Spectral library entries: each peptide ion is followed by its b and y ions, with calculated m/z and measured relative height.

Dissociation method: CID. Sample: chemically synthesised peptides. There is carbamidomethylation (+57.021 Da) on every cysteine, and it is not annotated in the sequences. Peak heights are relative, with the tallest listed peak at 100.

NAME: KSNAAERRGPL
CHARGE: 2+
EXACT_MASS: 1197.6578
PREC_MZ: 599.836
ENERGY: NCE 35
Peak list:
#1 535.789[100] (y10(2+))
#2 442.277[82] (y4)
#3 457.252[51] (b8(2+))
#4 485.762[37] (b9(2+))
#5 492.273[35] (y9(2+))
#6 435.251[25] (y8(2+))
#7 534.289[24] (b10(2+))
#8 757.395[22] (b7)
#9 472.251[20] (b5)
#10 286.176[14] (y3)
#11 299.693[14] (y5(2+))
#12 401.214[12] (b4)
#13 216.134[10] (b2)
#14 229.155[10] (y2)
#15 379.201[10] (b7(2+))
#16 983.538[10] (y9)
#17 727.421[8] (y6)
#18 330.177[6] (b3)
#19 798.458[6] (y7)
#20 869.495[6] (y8)
#21 399.733[4] (y7(2+))
#22 913.496[4] (b8)
#23 1070.570[4] (y10)

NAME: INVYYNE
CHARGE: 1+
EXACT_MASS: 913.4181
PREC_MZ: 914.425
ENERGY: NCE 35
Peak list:
#1 653.329[100] (b5)
#2 767.372[82] (b6)
#3 588.230[56] (y4)
#4 687.298[35] (y5)
#5 490.266[24] (b4)
#6 327.203[18] (b3)
#7 425.167[15] (y3)
#8 801.341[3] (y6)

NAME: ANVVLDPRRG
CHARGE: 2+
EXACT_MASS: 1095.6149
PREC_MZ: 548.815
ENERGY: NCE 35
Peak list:
#1 485.294[100] (y4)
#2 285.156[21] (b3)
#3 384.224[13] (b4)
#4 612.335[13] (b6)
#5 186.087[11] (b2)
#6 513.296[9] (y9(2+))
#7 497.308[7] (b5)
#8 456.275[6] (y8(2+))
#9 232.140[4] (y2)
#10 357.206[4] (y6(2+))
#11 713.405[4] (y6)
#12 600.321[3] (y5)
#13 812.474[1] (y7)

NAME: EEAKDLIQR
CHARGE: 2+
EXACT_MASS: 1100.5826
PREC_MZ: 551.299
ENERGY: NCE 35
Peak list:
#1 422.256[100] (y7(2+))
#2 644.373[52] (y5)
#3 529.346[30] (y4)
#4 486.777[22] (y8(2+))
#5 416.262[15] (y3)
#6 843.505[15] (y7)
#7 303.178[11] (y2)
#8 772.468[11] (y6)
#9 386.737[7] (y6(2+))
#10 573.251[7] (b5)
#11 175.119[4] (y1)

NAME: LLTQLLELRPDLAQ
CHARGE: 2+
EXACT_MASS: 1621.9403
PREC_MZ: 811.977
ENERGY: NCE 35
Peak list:
#1 1080.678[100] (b9)
#2 543.277[84] (y5)
#3 699.378[58] (y6)
#4 941.505[24] (y8)
#5 924.576[23] (b8)
#6 682.450[18] (b6)
#7 738.943[18] (b13(2+))
#8 1054.589[17] (y9)
#9 1476.878[14] (b13)
#10 569.366[10] (b5)
#11 1405.841[8] (b12)
#12 698.893[7] (y12(2+))
#13 1167.673[4] (y10)
#14 456.282[3] (b4)
#15 648.370[3] (y11(2+))
#16 703.424[3] (b12(2+))
#17 1292.757[3] (b11)
#18 331.198[2] (y3)

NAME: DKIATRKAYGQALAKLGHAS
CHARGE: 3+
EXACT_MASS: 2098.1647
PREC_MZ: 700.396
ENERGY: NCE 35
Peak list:
#1 928.529[100] (y18(2+))
#2 871.987[98] (y17(2+))
#3 652.359[62] (b12(2+))
#4 683.383[56] (y7)
#5 796.468[44] (y8)
#6 867.505[36] (y9)
#7 616.841[29] (b11(2+))
#8 744.420[29] (b14(2+))
#9 612.346[24] (y6)
#10 836.468[24] (y16(2+))
#11 865.010[24] (b16(2+))
#12 893.520[24] (b17(2+))
#13 685.399[22] (b6)
#14 524.301[20] (b9(2+))
#15 643.846[20] (y13(2+))
#16 808.468[20] (b15(2+))
#17 962.050[20] (b18(2+))
#18 357.213[16] (b3)
#19 608.328[16] (y12(2+))
#20 708.902[16] (b13(2+))
#21 552.812[13] (b10(2+))
#22 884.531[13] (b8)
#23 1052.585[11] (y11)
#24 244.129[9] (b2)
#25 434.256[9] (y9(2+))
#26 442.769[9] (b8(2+))
#27 484.251[9] (y5)
#28 813.494[9] (b7)
#29 314.146[7] (y3)
#30 371.167[7] (y4)
#31 428.250[7] (b4)
#32 526.796[7] (y11(2+))
#33 785.944[7] (y15(2+))
#34 398.737[4] (y8(2+))
#35 407.251[4] (b7(2+))
#36 498.285[4] (y10(2+))
#37 529.298[4] (b5)
#38 995.563[4] (y10)
#39 997.568[4] (b19(2+))
#40 1047.595[4] (b9)
#41 1104.616[4] (b10)
#42 1215.648[4] (y12)

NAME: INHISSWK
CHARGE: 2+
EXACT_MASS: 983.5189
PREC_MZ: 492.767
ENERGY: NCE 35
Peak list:
#1 379.203[100] (y6(2+))
#2 757.399[71] (y6)
#3 436.225[59] (y7(2+))
#4 620.340[44] (y5)
#5 507.256[40] (y4)
#6 365.193[27] (b3)
#7 478.277[17] (b4)
#8 228.134[12] (b2)
#9 838.421[10] (b7)
#10 420.224[9] (y3)
#11 871.442[7] (y7)
#12 565.309[5] (b5)
#13 333.192[4] (y2)
#14 147.113[2] (y1)
#15 652.341[2] (b6)

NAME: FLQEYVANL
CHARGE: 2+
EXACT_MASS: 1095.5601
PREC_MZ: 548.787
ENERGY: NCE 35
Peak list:
#1 780.393[100] (b6)
#2 317.182[48] (y3)
#3 681.324[42] (b5)
#4 416.250[39] (y4)
#5 851.430[29] (b7)
#6 518.261[28] (b4)
#7 965.473[21] (b8)
#8 246.145[15] (y2)
#9 579.314[11] (y5)
#10 389.218[7] (b3)
#11 708.356[7] (y6)
#12 836.415[4] (y7)
#13 949.499[3] (y8)
#14 261.160[2] (b2)

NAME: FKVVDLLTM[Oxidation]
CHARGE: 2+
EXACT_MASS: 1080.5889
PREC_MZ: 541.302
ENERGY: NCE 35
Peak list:
#1 474.307[100] (b4)
#2 815.503[92] (b7)
#3 267.101[84] (y2)
#4 702.419[81] (b6)
#5 608.296[78] (y5)
#6 380.185[76] (y3)
#7 916.550[51] (b8)
#8 589.334[34] (b5)
#9 493.269[30] (y4)
#10 806.433[21] (y7)
#11 166.053[20] (y1)
#12 276.171[19] (b2)
#13 707.364[14] (y6)
#14 375.239[13] (b3)
#15 458.779[4] (b8(2+))
#16 934.528[2] (y8)

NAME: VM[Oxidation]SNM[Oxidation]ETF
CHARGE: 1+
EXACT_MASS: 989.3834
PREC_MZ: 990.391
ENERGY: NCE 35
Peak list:
#1 825.312[100] (b7)
#2 744.287[95] (y6)
#3 724.264[73] (b6)
#4 595.221[32] (b5)
#5 891.322[19] (y7)
#6 543.212[18] (y4)
#7 657.255[16] (y5)
#8 448.186[6] (b4)
#9 396.177[3] (y3)

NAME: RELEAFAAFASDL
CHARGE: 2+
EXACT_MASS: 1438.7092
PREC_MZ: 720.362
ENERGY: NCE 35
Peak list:
#1 888.457[100] (b8)
#2 1035.526[76] (b9)
#3 654.815[74] (b12(2+))
#4 553.785[53] (b10(2+))
#5 552.266[49] (y5)
#6 597.301[49] (b11(2+))
#7 1106.563[39] (b10)
#8 817.420[36] (b7)
#9 518.267[33] (b9(2+))
#10 746.383[33] (b6)
#11 623.304[30] (y6)
#12 694.341[28] (y7)
#13 405.198[23] (y4)
#14 599.315[20] (b5)
#15 334.161[14] (y3)
#16 912.446[14] (y9)
#17 444.732[12] (b8(2+))
#18 841.409[12] (y8)
#19 247.129[11] (y2)
#20 1193.595[11] (b11)
#21 528.278[10] (b4)
#22 399.235[3] (b3)
#23 1041.489[3] (y10)
#24 1308.622[3] (b12)
#25 409.214[2] (b7(2+))
#26 1154.573[2] (y11)
#27 286.151[1] (b2)